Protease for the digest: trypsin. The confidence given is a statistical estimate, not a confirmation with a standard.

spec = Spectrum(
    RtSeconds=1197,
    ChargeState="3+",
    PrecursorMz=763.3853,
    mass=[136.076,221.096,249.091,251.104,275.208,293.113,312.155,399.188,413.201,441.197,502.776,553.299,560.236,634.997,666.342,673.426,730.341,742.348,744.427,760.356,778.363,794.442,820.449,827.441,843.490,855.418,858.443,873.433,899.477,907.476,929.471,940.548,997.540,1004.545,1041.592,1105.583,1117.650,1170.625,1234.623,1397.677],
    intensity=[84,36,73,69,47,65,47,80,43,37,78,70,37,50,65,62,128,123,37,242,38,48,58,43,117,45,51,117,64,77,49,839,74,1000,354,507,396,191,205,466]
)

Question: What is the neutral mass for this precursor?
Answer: Using (m/z − 1.00728) × 3, the mass is 2287.134 Da.

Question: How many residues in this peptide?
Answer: 20 residues long.

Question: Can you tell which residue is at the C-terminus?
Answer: Lysine, symbol K.

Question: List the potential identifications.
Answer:
1) M[Oxidation]TLDTLSIYETPSM[Oxidation]GLLDKK: 0.99

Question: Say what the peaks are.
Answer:
1004.545: y9
940.548: y9-CH4SO
1105.583: y10
1397.677: y12
1041.592: y10-CH4SO
760.356: b7-H2O
1234.623: y11
843.490: y8-CH4SO
873.433: b8-H2O
136.076: Y immonium
502.776: y9++
907.476: y8
249.091: b2
553.299: y10++
293.113: int(YE)
673.426: y6
820.449: y7
275.208: y2
413.201: b4-CH4SO
778.363: b7
560.236: b5-H2O
221.096: a2

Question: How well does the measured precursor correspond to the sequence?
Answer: Calculation gives m/z 763.3849, hence an error of +0.6 ppm.

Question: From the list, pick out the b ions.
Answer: b2 and b7.

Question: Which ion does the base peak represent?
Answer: m/z 1004.545 is labelled y9, which refers to the last 9 residues (PSMGLLDKK), charge 1+.

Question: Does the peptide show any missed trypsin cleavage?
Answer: 1: after K19.